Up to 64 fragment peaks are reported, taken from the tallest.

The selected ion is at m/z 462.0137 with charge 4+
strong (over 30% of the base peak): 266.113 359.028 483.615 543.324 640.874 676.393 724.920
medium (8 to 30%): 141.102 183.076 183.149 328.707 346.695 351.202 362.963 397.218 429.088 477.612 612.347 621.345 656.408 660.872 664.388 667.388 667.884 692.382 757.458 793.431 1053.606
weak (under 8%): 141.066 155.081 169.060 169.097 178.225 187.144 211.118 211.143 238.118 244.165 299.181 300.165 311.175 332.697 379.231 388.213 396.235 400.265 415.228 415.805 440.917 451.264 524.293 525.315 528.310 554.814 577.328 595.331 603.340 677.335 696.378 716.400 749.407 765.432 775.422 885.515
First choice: EGPLPAARPAGATLE[+14.0157]RPK [good]
Molecular formula: C81H137N25O24; Neutral mass: 1844.026 Da; Order taken from the database: E1-L4, A7-R8, P9-A10, G11-A12, P17-K18
Marked peaks:
676.393	y13++
483.615	y14+++
266.113	b3-H2O
543.324	y4
724.920	y14++
640.874	y12++
183.149	internal PL-CO
656.408	y5
667.884	y13-NH3++
757.458	y6
141.102	internal PA-CO
667.388	y13-H2O++
1053.606	y10
397.218	internal E[+14.0157]RP
328.707	y5++
396.235	internal PAAR
379.231	y6++
169.097	internal PA
244.165	y2
400.265	y3
211.143	internal PL
169.060	b2-H2O
155.081	internal GP
885.515	y8
451.264	y13+++
716.400	y14-NH3++
300.165	internal E[+14.0157]R
525.315	y4-H2O
299.181	internal AAR

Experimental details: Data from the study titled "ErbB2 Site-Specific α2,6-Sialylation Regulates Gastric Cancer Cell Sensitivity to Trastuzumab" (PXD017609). Material from Homo sapiens was analysed. Experimental condition: material: ErbB2 immunoprecipitate, gel band. Proteolysis: trypsin. Instrument: Orbitrap Fusion; fragmentation: HCD.